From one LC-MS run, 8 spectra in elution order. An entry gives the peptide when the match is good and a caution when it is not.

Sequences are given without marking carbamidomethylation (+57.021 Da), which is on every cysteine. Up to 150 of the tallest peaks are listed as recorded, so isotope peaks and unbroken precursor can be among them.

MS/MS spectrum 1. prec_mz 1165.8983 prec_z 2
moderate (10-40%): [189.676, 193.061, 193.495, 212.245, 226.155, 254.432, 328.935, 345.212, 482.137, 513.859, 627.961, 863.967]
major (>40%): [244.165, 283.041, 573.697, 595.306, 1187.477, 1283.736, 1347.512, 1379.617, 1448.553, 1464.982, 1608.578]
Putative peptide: NSDCMDCTCGGCCSAYSTPK - very likely
Calculated monoisotopic mass: 2329.7836 Da
Neutral mass: 2329.782 Da
Order not shown by the fragments: N1-D6, G10-A15, Y16-S17, P19-K20
Ions assigned:
244.165	y2
345.212	y3
595.306	y5
1187.477	y11
1347.512	y12
1448.553	y13
1608.578	y14
226.155	y2-18

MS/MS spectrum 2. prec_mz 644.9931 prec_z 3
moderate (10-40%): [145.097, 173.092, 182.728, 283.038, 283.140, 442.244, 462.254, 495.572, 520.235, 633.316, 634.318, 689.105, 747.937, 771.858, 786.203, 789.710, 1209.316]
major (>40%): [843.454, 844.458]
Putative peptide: TAIFNNDAKDPIISEER - very likely
Calculated monoisotopic mass: 1931.9589 Da
Neutral mass: 1931.957 Da
Order not shown by the fragments: T1-A2, I3-D10, P11-I12, S14-R17
Ions assigned:
520.235	y4
633.316	y5
843.454	y7
173.092	b2
145.097	a2
844.458	y7 isotope

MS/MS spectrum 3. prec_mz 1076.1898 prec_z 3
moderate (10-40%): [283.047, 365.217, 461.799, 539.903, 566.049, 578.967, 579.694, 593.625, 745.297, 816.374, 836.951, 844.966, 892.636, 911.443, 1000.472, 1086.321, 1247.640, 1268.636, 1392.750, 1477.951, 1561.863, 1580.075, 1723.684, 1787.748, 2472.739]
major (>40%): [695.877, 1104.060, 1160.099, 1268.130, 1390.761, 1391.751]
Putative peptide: TTECSLSEISSVDEQGIPIYRPAAGAEAFK - toss-up
Neutral mass: 3225.548 Da
Ions assigned:
365.217	y3
1390.761	y13
695.877	y13^2
844.966	y16^2
1160.099	y22^2
1268.130	y24^2
1268.636	y24^2 isotope

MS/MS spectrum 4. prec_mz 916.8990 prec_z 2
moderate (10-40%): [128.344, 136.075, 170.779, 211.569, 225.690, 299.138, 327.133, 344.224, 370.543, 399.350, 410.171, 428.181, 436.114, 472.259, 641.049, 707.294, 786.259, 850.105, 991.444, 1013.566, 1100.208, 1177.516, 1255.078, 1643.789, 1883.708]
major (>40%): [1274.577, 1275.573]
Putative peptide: YYTMPWGAGVSMCPGR - very likely
Calculated monoisotopic mass: 1831.7844 Da
Neutral mass: 1831.783 Da
Order not shown by the fragments: G7-V10, S11-R16
Ions assigned:
707.294	y6
991.444	y10
1177.516	y11
1274.577	y12
327.133	b2
428.181	b3
410.171	b3-18
299.138	a2
136.075	Y immonium
1275.573	y12 isotope

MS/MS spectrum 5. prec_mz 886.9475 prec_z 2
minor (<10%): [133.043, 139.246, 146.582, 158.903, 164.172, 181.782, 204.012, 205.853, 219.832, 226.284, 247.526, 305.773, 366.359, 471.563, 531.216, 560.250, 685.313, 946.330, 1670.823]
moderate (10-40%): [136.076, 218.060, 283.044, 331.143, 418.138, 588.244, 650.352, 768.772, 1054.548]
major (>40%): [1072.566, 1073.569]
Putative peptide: AVCGEALPPLDFDQLK - very likely
Calculated monoisotopic mass: 1771.8815 Da
Neutral mass: 1771.880 Da
Order not shown by the fragments: A1-C3, G4-A6, P8-D11, F12-K16
Ions assigned:
650.352	y5
1072.566	y9
331.143	b3
588.244	b6
1054.548	y9-18
560.250	a6
218.060	internal CG
418.138	internal CGEA
133.043	C(cam) immonium
1073.569	y9 isotope

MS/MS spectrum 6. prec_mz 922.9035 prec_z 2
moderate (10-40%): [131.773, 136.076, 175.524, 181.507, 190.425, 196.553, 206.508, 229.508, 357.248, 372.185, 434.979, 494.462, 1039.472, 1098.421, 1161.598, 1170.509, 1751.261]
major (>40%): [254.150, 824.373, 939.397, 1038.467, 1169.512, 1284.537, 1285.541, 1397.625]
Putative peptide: ATGSMLDMVDASSMLCR - very likely
Calculated monoisotopic mass: 1843.7937 Da
Neutral mass: 1843.792 Da
Order not shown by the fragments: A1-M5, A11-R17
Ions assigned:
824.373	y7
939.397	y8
1038.467	y9
1169.512	y10
1284.537	y11
1397.625	y12
1039.472	y9 isotope
1170.509	y10 isotope
1285.541	y11 isotope

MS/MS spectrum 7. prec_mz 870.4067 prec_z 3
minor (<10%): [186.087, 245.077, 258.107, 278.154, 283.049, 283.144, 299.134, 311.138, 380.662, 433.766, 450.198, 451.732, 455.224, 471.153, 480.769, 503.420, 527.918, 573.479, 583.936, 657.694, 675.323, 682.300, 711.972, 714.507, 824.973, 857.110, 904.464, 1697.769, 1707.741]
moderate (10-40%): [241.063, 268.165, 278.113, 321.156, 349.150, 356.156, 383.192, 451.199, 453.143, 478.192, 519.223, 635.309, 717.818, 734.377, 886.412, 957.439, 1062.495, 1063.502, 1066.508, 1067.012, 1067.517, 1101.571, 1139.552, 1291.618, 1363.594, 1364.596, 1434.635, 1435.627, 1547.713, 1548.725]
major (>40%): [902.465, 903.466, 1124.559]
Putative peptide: YGGAEPGDRTMLDALCPAVDELMK - very likely
Calculated monoisotopic mass: 2608.1971 Da
Neutral mass: 2608.198 Da
Order not shown by the fragments: Y1-G3, P6-D13, P17-A18, D20-L22, M23-K24
Ions assigned:
278.154	y2
635.309	y5
734.377	y6
902.465	y8
451.732	y8^2
1062.495	y9
1066.508	y19^2
278.113	b3
349.150	b4
478.192	b5
1363.594	b13
682.300	b13^2
1434.635	b14
717.818	b14^2
1547.713	b15
1707.741	b16
321.156	a4
450.198	a5
186.087	internal GGA
245.077	internal DE
258.107	internal GAE
268.165	internal PAV
383.192	internal PAVD
903.466	y8 isotope
904.464	y8 2nd isotope
1063.502	y9 isotope
1067.012	y19^2 isotope
1067.517	y19^2 2nd isotope
1364.596	b13 isotope
1435.627	b14 isotope
1548.725	b15 isotope

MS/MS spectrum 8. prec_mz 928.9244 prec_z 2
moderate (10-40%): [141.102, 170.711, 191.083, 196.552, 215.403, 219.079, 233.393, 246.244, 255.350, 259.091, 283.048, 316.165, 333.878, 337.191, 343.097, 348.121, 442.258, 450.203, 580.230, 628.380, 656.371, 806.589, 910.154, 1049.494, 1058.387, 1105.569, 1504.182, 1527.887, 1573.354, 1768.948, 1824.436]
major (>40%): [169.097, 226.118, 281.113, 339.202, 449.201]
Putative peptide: SMEEFEPQLFGLPAFD - very likely
Calculated monoisotopic mass: 1855.8339 Da
Neutral mass: 1855.834 Da
Order not shown by the fragments: S1-M2, E4-L12, P13-A14, F15-D16
Ions assigned:
281.113	y2
449.201	y4
219.079	b2
348.121	b3
191.083	a2
316.165	internal PAF
339.202	internal PQL
450.203	y4 isotope

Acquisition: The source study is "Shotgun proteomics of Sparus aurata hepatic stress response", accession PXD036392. The sample was sourced from Sparus aurata. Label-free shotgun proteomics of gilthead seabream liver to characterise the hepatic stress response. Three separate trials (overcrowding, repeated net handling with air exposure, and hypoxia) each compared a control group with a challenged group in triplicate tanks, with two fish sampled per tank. Sample details: material: liver; trial: net handling; time: 45 days. Proteins were proteolysed with trypsin. Instrument of acquisition: Q Exactive.